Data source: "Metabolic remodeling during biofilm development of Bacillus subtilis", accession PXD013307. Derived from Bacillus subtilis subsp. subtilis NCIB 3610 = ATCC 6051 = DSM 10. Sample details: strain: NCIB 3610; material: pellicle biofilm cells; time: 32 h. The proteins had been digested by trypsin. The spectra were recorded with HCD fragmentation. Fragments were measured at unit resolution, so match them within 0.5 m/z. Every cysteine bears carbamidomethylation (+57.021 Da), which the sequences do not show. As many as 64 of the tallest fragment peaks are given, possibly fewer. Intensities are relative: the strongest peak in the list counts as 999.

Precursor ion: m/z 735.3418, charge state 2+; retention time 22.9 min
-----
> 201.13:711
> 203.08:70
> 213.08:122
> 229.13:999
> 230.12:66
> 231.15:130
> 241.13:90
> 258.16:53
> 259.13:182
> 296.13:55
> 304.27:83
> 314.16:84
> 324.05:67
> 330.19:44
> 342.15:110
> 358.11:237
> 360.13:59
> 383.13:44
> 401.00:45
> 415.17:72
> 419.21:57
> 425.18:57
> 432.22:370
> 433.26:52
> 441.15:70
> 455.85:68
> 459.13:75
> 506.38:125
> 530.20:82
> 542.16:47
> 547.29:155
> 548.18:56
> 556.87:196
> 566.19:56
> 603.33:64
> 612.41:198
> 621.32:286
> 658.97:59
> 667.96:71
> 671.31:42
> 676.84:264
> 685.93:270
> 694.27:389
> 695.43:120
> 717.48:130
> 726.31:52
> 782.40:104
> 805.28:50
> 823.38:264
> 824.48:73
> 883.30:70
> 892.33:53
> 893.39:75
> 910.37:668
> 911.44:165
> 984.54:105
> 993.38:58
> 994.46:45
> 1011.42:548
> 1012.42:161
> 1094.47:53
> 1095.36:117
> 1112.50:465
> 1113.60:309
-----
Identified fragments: 229.13 [b2], 201.13 [a2], 910.37 [y7], 1011.42 [y8], 1112.50 [y9], 694.27 [y5], 432.22 [y3], 1113.60 [y9 isotope], 621.32 [y10 2+], 685.93 [y11 2+], 823.38 [y6], 676.84 [y11-H2O 2+], 358.11 [b3], 612.41 [y10-H2O 2+], 556.87 [y9 2+], 259.13 [y2-NH3], 911.44 [y7 isotope], 1012.42 [y8 isotope], 547.29 [y4], 506.38 [y8 2+], 695.43 [y5 isotope], 530.20 [y4-NH3], 459.13 [b4], 893.39 [y7-NH3], 824.48 [y6 isotope], 415.17 [y3-NH3], 441.15 [b4-H2O], 455.85 [y7 2+], 993.38 [y8-H2O], 548.18 [y4 isotope], 1094.47 [y9-H2O], 892.33 [y7-H2O], 258.16 [y2-H2O], 433.26 [y3 isotope], 726.31 [precursor-H2O 2+], 805.28 [y6-H2O], 542.16 [b5-H2O], 330.19 [a3]
Call: VEETTSEFDREK
Estimated probability: 99%
Modifications: none; Molecular formula: C61H96N16O26; Calculated monoisotopic mass: 1468.6682 Da; Matched intensity: 80%; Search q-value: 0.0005; Protein match: Chaperonin GroEL (groEL, P28598); Residues: 351-362; Precursor neutral mass: 1468.669 Da